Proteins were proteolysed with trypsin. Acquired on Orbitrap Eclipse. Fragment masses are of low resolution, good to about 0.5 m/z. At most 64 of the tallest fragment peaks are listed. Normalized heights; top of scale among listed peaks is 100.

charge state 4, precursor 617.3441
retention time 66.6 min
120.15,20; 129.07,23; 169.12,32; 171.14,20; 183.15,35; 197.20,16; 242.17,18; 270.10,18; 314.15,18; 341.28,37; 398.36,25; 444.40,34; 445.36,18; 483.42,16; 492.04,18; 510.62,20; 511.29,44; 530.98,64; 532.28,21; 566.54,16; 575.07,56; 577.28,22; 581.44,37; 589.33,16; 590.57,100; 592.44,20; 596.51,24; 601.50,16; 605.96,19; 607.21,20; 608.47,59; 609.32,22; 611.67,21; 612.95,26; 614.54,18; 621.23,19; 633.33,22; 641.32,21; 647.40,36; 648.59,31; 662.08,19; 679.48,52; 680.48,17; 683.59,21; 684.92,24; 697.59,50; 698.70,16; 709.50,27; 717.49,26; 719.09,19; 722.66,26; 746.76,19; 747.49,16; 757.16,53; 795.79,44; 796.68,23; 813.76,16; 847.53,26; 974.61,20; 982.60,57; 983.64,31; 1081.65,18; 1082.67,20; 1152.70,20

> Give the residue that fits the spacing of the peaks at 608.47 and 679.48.
The gap is 71.01, which matches alanine (A), residue mass 71.04.

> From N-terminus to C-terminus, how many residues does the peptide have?
24 residues in total.

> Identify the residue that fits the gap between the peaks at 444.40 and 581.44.
The spacing of 137.04 matches histidine (H), whose residue mass is 137.06.

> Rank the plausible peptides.
  LM[Oxidation]HLPAPTPVAGLAVSSVQHPSLK [0.99]

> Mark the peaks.
mz,ion
530.98,y_16+++
608.47,b_5
982.60,y_9
679.48,b_6
697.59,y_14++
795.79,y_16++
511.29,b_4
581.44,y_5
444.40,y_4
983.64,y_9 M+1
709.50,y_6
612.95,prec-H2O++++
398.36,b_3
609.32,b_5 M+1
633.33,y_12++
592.44,b_12-H2O++
974.61,b_9
1152.70,y_11
662.08,y_13++
1081.65,y_10
492.04,y_9++
680.48,b_6 M+1
601.50,b_12++

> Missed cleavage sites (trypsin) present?
It has none.

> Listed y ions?
y4, y5, y6, y9, y10, y11, y12, y13, y14 and y16.

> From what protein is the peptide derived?
Alveolin domain containing intermediate filament IMC14 (ALV9, A0A125YGR4), residues 333 to 356.

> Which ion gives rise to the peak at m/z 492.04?
Ion y_9++ is the peak at m/z 492.04: the last 9 residues (SSVQHPSLK), charge 2+.